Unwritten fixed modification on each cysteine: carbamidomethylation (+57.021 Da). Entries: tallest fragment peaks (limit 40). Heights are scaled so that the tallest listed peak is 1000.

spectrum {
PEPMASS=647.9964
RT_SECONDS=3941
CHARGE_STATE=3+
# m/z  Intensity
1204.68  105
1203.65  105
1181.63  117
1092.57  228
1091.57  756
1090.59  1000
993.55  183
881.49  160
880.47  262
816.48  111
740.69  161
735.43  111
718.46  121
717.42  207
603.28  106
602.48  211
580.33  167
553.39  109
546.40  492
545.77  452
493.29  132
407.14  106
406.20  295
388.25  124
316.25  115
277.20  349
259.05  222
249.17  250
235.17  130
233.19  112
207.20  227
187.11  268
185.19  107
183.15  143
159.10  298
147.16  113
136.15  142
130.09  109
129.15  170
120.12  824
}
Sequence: VSFEEFLPIYHSAFQK (firm)
Formula: C94H132N20O25; Calculated mass: 1940.9672 Da; Precursor mass error: +0.1 ppm; Bonds covered: 10 of 15; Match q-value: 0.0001; Source protein: EF-hand domain-containing protein (A0A913YBM6); Location: 86-101; Measured neutral mass: 1940.967 Da; Order not fixed by the main ion series: V1-S2, F3-E4, E5-F6, A13-Q15
Assigned peaks:
| m/z | ion |
|---|---|
| 1090.59 | y9 |
| 120.12 | F immonium |
| 1091.57 | y9 isotope |
| 545.77 | y9++ |
| 159.10 | a2 |
| 187.11 | b2 |
| 880.47 | y7 |
| 602.48 | y10++ |
| 717.42 | y6 |
| 993.55 | y8 |
| 129.15 | y1-H2O |
| 580.33 | y5 |
| 740.69 | y12++ |
| 881.49 | y7 isotope |
| 136.15 | Y immonium |
| 493.29 | y4 |
| 718.46 | y6 isotope |
| 316.25 | b3-H2O |
| 147.16 | y1 |
| 1203.65 | y10 |

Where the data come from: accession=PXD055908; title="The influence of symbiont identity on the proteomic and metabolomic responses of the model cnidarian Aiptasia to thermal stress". The sample originates from Exaiptasia diaphana. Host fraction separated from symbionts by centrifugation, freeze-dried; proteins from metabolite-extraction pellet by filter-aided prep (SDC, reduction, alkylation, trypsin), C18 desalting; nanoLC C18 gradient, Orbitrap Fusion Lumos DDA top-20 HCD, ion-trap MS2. Recorded for this sample: material: host tissue fraction (symbionts removed). The digest was prepared with trypsin. MS instrument: Orbitrap Fusion Lumos | fragmentation: HCD. Fragment tolerance: 0.5 m/z.